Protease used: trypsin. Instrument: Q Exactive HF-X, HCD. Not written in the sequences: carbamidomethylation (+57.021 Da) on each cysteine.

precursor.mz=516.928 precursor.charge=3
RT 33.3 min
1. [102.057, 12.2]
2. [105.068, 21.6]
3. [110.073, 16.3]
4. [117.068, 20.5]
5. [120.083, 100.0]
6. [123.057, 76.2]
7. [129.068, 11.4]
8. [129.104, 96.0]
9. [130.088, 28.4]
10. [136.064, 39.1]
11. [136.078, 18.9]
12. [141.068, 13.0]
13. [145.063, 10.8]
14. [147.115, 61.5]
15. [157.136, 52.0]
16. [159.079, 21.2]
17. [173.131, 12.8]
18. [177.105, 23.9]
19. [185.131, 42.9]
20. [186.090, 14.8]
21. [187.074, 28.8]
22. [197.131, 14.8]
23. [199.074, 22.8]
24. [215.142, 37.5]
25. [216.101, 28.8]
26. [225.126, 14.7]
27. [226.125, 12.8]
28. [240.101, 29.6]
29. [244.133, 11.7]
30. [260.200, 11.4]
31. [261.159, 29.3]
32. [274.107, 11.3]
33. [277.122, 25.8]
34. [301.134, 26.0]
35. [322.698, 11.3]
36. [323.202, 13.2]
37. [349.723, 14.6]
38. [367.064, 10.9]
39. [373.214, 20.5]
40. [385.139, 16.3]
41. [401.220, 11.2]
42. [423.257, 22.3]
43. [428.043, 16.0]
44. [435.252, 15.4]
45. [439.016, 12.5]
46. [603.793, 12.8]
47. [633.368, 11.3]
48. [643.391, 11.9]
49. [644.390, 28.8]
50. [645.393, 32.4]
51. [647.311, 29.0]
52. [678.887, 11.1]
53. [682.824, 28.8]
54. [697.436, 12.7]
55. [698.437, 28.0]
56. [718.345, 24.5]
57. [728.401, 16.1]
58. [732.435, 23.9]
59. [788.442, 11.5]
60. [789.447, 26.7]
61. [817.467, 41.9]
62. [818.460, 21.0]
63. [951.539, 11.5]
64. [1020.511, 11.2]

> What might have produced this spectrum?
IAASGETTHCFINK
ID confidence: secure
Competing matches: n/a

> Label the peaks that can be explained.
120.08 [imm(F)]; 129.10 [y1-H2O]; 147.12 [y1]; 157.14 [a2]; 185.13 [b2]; 261.16 [y2]; 647.31 [y11++]; 216.10 [internal-ASG]; 682.82 [y12++]; 130.09 [y1-NH3]; 718.35 [y13++]; 110.07 [imm(H)]; 603.79 [y10++]; 102.06 [imm(E)]; 244.13 [y2-NH3]; 274.11 [internal-SGE]; 1020.51 [y8]

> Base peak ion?
m/z 120.083 corresponds to imm(F), i.e. the immonium ion of phenylalanine.

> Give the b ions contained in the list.
b2.